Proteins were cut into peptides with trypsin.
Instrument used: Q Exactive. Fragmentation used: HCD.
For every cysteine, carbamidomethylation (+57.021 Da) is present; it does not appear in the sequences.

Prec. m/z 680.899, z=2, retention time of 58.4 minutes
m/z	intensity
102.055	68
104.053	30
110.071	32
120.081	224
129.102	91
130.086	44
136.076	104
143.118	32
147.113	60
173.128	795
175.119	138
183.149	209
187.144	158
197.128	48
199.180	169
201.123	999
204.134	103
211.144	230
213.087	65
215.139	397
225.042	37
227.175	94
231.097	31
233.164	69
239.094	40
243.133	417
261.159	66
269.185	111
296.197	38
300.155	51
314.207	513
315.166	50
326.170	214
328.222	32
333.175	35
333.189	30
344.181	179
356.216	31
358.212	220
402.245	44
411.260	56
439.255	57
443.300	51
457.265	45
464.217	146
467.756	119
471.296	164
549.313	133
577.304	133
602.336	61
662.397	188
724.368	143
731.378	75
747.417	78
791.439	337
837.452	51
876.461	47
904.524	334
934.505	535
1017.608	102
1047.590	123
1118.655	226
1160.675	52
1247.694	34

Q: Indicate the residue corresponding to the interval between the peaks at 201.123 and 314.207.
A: Spacing 113.084 -> leucine or isoleucine (L/I), residue mass 113.084.

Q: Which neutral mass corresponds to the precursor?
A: Multiplying (m/z − 1.00728) by 2 gives a neutral mass of 1359.783 Da.

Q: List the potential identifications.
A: {"SLILPLFLMEGK": "confident"}

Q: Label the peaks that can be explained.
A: 102.055 = imm. E, 104.053 = imm. M, 120.081 = imm. F, 129.102 = y1-H2O, 130.086 = y1-NH3, 147.113 = y1, 173.128 = a2, 183.149 = LP-CO internal, 199.180 = LI-CO internal, 201.123 = b2, 204.134 = y2, 211.144 = LP internal, 227.175 = LI internal, 233.164 = LF-CO internal, 261.159 = LF internal, 296.197 = b3-H2O, 314.207 = b3, 315.166 = y3-H2O, 333.175 = y3, 358.212 = PLF internal, 464.217 = y4, 467.756 = y8^2, 471.296 = LPLF internal, 577.304 = y5, 602.336 = PLFLM internal, 724.368 = y6, 731.378 = PLFLME internal, 837.452 = y7, 934.505 = y8, 1047.590 = y9, 1160.675 = y10

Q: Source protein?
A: Delta-aminolevulinic acid dehydratase (Cthe_2529, A3DIF2, Acetivibrio thermocellus), residues 27 to 38.